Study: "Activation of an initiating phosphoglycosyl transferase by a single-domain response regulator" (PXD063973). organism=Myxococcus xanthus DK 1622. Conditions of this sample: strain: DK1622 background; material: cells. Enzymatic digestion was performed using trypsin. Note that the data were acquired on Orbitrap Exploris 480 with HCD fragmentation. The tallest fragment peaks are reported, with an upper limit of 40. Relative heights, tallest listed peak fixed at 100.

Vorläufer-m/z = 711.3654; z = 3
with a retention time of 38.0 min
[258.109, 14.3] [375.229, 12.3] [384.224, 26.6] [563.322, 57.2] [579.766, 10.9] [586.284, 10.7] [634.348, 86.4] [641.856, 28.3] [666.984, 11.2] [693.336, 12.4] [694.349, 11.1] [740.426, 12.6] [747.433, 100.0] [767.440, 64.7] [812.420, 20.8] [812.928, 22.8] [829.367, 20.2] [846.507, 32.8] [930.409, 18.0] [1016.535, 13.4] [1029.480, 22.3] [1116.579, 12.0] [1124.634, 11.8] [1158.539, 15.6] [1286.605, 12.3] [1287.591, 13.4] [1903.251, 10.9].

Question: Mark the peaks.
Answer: 375.229 (y3 +LSR); 563.322 (y5 +ST); 634.348 (y6 +A); 747.433 (y7 +I); 846.507 (y8 +V); 586.284 (b6); 829.367 (b9 +GAD); 930.409 (b10 +T); 1029.480 (b11 +V); 1158.539 (b12 +E); 1286.605 (b13 +Q); 258.109 (int(EQ))

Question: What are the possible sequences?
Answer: LASADQGADTVEQVIASTLSR (confidence 99%)

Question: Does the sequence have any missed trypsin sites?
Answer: No, none.